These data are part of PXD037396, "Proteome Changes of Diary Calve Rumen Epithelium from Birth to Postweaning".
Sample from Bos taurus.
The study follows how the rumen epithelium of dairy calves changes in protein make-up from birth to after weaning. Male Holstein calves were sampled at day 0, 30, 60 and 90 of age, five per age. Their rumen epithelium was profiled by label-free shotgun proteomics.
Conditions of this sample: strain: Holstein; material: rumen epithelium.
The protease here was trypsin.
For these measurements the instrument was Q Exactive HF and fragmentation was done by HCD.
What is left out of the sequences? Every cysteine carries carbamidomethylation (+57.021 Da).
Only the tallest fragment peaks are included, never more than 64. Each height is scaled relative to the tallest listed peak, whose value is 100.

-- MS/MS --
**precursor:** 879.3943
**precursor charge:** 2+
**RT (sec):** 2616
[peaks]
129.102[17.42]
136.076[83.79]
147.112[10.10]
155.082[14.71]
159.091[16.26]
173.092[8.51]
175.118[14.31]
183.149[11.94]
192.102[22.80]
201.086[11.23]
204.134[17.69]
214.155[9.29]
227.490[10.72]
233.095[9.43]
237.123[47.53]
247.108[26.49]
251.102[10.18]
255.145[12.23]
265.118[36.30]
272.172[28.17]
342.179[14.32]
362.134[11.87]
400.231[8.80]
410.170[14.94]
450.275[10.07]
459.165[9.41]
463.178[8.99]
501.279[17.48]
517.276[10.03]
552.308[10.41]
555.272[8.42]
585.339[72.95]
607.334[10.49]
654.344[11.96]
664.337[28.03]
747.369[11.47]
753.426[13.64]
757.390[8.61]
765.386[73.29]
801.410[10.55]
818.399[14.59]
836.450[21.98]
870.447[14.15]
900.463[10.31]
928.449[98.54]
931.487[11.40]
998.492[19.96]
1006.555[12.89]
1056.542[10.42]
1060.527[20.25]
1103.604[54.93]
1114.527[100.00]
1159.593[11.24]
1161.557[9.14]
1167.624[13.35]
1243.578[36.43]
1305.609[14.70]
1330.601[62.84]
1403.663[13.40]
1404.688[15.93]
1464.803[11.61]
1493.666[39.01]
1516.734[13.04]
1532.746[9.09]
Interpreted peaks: imm(Y) at 136.076, imm(W) at 159.091, y1 at 175.118, a2 at 237.123, b2-H2O at 247.108, YS internal at 251.102, y2-NH3 at 255.145, b2 at 265.118, y2 at 272.172, y3 at 400.231, b3-H2O at 410.170, y4 at 501.279, y5 at 664.337, y6-H2O at 747.369, y6 at 765.386, y7 at 928.449, y8 at 1114.527, y9 at 1243.578, y10 at 1330.601, y11 at 1493.666
Proposed peptide: YTYSEWYTYTQPR
Certainty: 99%
Lower-ranked matches: none
Molecular formula: C83H108N18O25 | Precursor mass error: +0.4 ppm | Matched intensity: 54% | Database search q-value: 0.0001 | Precursor neutral mass: 1756.774 Da | Residues the ladder does not order: Y1-T2